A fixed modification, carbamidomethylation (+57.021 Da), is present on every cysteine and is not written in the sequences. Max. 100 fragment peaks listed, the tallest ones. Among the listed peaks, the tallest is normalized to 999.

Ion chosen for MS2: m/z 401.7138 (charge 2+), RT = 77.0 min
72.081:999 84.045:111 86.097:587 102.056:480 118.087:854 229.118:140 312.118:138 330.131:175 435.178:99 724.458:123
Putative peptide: EAELLEV
Estimated confidence: very likely
Chemical formula: C35H59N7O14; Bonds covered: 2 of 6; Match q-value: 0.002; Precursor neutral mass: 801.413 Da; Residues whose order the peaks leave open: E1-E3, L4-E6
Explained peaks:
118.087: y1
330.131: b3
229.118: y2-H2O
312.118: b3-H2O
102.056: a1
72.081: Imm-V
84.045: Imm-E-H2O
86.097: Imm-L/I

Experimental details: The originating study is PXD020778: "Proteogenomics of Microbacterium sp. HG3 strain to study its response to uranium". The sample is from Microbacterium sp. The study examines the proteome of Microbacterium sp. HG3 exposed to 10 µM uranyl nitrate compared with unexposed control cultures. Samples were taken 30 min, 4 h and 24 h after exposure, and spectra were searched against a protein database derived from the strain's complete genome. Sample details: strain: HG3. Protein cleavage by trypsin. These spectra were measured on Q Exactive HF.